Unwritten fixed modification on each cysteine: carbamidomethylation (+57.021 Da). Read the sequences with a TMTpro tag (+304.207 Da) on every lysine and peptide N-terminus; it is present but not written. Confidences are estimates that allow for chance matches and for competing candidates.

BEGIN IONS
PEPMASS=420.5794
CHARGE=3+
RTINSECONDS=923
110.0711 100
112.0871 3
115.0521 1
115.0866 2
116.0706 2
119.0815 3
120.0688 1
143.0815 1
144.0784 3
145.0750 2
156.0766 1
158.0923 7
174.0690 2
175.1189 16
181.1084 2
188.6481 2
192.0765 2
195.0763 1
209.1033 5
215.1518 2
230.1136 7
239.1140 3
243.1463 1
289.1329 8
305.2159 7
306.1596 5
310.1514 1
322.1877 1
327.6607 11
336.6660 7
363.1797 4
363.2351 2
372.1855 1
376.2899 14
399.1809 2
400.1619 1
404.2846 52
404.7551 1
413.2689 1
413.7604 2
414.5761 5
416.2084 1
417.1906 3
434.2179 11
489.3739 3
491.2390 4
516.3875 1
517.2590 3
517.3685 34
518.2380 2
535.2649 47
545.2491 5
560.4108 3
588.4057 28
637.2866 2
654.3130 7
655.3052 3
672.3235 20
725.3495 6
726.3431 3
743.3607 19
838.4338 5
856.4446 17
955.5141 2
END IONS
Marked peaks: 175.1189 -> y1 +R, 306.1596 -> y2 +M, 434.2179 -> y3 +Q, 535.2649 -> y4 +T, 672.3235 -> y5 +H, 336.6660 -> y5++, 743.3607 -> y6 +A, 372.1855 -> y6++, 856.4446 -> y7 +I, 404.2846 -> b1 +V, 517.3685 -> b2 +I, 588.4057 -> b3 +A, 363.2351 -> b4++ +H, 413.7604 -> b5++ +T, 158.0923 -> y1-NH3, 289.1329 -> y2-NH3, 416.2084 -> y3-H2O, 417.1906 -> y3-NH3, 517.2590 -> y4-H2O, 518.2380 -> y4-NH3, 654.3130 -> y5-H2O, 655.3052 -> y5-NH3, 327.6607 -> y5-H2O++, 725.3495 -> y6-H2O, 726.3431 -> y6-NH3, 363.1797 -> y6-H2O++, 838.4338 -> y7-H2O, 404.7551 -> b5-H2O++, 376.2899 -> a1, 489.3739 -> a2, 560.4108 -> a3, 414.5761 -> parent-H2O+++, 181.1084 -> int. AH-CO, 209.1033 -> int. AH, 230.1136 -> int. TQ, 239.1140 -> int. HT, 310.1514 -> int. AHT, 322.1877 -> int. IAH, 110.0711 -> imm H, 112.0871 -> imm R-NH3, 305.2159 -> tag ion
Candidates:
  VIAHTQMR (99%)
Modifications: only the fixed ones
Theoretical neutral mass: 1258.7141 Da
Matched intensity: 92%
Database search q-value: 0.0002
Species: Homo sapiens
Observed mass: 1258.716 Da
Residues whose order the peaks leave open: none

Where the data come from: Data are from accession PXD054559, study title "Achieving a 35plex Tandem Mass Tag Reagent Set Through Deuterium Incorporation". Organism: Homo sapiens. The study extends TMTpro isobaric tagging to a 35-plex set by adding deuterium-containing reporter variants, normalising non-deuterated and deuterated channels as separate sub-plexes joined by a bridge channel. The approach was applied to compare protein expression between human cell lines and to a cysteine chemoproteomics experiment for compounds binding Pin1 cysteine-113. Recorded for this sample: material: cells. Protease: trypsin. Fragmentation = HCD.